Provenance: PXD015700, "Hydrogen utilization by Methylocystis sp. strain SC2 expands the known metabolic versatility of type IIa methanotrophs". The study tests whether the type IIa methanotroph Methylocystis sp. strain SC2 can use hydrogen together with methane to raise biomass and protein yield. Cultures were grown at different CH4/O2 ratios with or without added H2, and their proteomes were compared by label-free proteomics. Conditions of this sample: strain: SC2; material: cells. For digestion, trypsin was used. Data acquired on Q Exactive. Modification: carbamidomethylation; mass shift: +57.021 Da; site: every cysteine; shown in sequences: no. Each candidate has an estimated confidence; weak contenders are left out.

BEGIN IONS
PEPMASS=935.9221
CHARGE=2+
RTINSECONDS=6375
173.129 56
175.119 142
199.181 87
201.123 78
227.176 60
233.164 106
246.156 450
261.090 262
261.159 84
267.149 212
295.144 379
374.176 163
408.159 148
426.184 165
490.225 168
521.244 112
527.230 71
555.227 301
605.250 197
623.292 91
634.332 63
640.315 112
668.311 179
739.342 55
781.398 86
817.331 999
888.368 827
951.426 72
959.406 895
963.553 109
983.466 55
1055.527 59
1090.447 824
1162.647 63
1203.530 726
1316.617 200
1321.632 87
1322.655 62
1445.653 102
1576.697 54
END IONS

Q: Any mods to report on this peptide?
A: Modified: yes (deamidation on N12).

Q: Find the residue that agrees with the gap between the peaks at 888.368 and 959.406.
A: Gap of 71.038 observed, consistent with residue mass 71.037 for alanine (A).

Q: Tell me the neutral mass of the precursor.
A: Computed: 1869.830 Da. Method: (m/z − 1.00728) × 2.

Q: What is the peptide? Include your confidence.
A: {"FFMEILMAAPDN(+0.98)EDAR": "high"}

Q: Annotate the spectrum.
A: {"y1": 175.12, "IL-CO internal": 199.18, "IL internal": 227.18, "y2": 246.16, "ME internal": 261.09, "a2": 267.15, "b2": 295.14, "MEI internal": 374.18, "FME internal": 408.16, "b3": 426.18, "y4": 490.23, "FMEI internal": 521.24, "a4": 527.23, "b4": 555.23, "y5": 605.25, "a5": 640.32, "b5": 668.31, "b6": 781.40, "y7": 817.33, "y8": 888.37, "y9": 959.41, "b8": 983.47, "y10": 1090.45, "y11": 1203.53, "y12": 1316.62, "y13": 1445.65, "y14": 1576.70}

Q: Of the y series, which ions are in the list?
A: y1, y2, y4, y5, y7, y8, y9, y10, y11, y12, y13 and y14.

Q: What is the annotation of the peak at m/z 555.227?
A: m/z 555.227, ion b4, the first 4 residues (FFME), charge 1+.

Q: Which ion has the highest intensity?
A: The ion observed at m/z 817.331 is y7. It represents the last 7 residues (PDNEDAR), charge 1+.

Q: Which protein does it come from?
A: MoxR family ATPase (F7D13_08095, A0ABX6EGT6, Methylocystis rosea), residues 179 to 194.